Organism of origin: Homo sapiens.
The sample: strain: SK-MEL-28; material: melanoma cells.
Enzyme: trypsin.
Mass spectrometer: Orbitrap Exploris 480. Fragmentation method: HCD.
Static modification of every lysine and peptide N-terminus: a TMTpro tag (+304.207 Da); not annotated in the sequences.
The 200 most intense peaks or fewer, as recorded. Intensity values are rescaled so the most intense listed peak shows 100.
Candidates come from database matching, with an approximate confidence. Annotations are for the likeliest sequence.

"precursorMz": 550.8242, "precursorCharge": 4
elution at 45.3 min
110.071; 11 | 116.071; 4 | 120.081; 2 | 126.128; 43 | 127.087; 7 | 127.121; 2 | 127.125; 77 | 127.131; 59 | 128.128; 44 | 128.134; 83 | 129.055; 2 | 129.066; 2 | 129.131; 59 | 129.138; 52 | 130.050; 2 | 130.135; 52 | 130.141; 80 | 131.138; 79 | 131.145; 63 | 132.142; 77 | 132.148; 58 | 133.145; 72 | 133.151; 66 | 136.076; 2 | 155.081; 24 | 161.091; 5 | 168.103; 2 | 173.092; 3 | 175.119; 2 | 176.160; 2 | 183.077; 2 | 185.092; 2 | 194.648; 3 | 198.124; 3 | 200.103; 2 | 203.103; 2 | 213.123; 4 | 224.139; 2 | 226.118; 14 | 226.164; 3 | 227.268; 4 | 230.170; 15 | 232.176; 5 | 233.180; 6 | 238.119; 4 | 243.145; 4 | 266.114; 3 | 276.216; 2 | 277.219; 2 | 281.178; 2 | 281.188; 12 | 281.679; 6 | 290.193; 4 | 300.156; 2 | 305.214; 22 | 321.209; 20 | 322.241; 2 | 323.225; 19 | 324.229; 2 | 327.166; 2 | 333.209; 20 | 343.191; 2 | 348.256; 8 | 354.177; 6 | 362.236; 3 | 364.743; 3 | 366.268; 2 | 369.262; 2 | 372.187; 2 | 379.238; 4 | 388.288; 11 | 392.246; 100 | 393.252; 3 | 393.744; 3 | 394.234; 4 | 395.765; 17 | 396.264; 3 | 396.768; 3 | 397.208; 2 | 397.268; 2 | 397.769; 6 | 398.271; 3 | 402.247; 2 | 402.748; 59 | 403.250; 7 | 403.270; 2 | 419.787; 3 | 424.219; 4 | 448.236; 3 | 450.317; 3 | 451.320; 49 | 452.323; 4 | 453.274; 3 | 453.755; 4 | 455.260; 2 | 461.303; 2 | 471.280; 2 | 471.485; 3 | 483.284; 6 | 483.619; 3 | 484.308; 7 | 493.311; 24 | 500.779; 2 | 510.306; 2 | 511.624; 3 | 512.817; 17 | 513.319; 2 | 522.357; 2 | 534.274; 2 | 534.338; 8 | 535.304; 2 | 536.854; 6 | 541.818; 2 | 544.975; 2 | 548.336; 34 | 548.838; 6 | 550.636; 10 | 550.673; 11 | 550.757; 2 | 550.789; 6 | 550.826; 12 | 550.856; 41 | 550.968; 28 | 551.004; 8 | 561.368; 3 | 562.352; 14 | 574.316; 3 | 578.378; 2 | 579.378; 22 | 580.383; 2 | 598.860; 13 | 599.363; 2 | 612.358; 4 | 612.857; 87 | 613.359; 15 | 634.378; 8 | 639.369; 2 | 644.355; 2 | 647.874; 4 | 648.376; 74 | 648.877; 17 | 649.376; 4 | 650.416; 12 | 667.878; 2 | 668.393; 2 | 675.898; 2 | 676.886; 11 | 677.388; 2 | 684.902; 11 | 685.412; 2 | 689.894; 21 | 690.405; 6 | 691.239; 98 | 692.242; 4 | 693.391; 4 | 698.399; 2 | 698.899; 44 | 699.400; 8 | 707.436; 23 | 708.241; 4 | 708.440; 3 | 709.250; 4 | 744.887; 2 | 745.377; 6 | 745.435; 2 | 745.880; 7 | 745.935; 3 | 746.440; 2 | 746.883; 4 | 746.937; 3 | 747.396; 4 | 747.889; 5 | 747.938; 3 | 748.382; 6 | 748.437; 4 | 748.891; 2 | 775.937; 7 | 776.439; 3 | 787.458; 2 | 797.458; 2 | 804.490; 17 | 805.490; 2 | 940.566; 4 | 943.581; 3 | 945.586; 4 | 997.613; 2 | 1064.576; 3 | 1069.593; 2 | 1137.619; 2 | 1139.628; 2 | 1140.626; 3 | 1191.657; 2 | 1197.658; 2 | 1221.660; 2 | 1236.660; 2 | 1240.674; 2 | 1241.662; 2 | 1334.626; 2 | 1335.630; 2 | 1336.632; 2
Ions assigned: 451.320 y1 +K, 226.164 y1++, 579.378 y2 +Q, 290.193 y2++, 650.416 y3 +A, 707.436 y4 +G, 804.490 y5 +P, 402.748 y5++, 453.274 y6++ +T, 369.262 b1++ +K, 419.787 b2++ +T, 484.308 b3++ +E, 512.817 b4++ +G, 548.336 b5++ +A, 612.857 b6++ +E, 648.376 b7++ +A, 698.899 b8++ +T, 775.937 b10++ +PG, 561.368 y2-H2O, 562.352 y2-NH3, 281.679 y2-NH3++, 690.405 y4-NH3, 787.458 y5-NH3, 394.234 y5-NH3++, 639.369 b7-H2O++, 689.894 b8-H2O++, 550.826 parent++++, 127.087 int PG-CO, 129.066 int GA, 155.081 int PG, 173.092 int AT, 200.103 int AQ, 226.118 int PGA, 327.166 int ATPG, 354.177 int PGAQ, 305.214 intact tag, 126.128 tag reporter, 127.121 tag reporter, 127.125 tag reporter, 127.131 tag reporter, 128.128 tag reporter, 128.134 tag reporter, 129.131 tag reporter, 129.138 tag reporter, 130.135 tag reporter, 130.141 tag reporter, 131.138 tag reporter, 131.145 tag reporter, 132.142 tag reporter, 132.148 tag reporter, 133.145 tag reporter, 133.151 tag reporter, 403.250 y5++ iso1, 452.323 y1 iso1, 513.319 b4++ iso1, 548.838 b5++ iso1, 580.383 y2 iso1, 613.359 b6++ iso1, 648.877 b7++ iso1, 649.376 b7++ iso2, 699.400 b8++ iso1, 708.440 y4 iso1, 776.439 b10++ iso1, 805.490 y5 iso1
Top hit: KTEGAEATPGAQK, 99%
PTMs: only the fixed ones
Theoretical neutral mass: 2199.2681 Da
Matched intensity: 67%
Backbone bonds with an ion: 12 of 12
Source protein: Gamma-interferon-inducible protein 16 (IFI16, Q16666)
Measured neutral mass: 2199.268 Da
Termini: one end was not made by the enzyme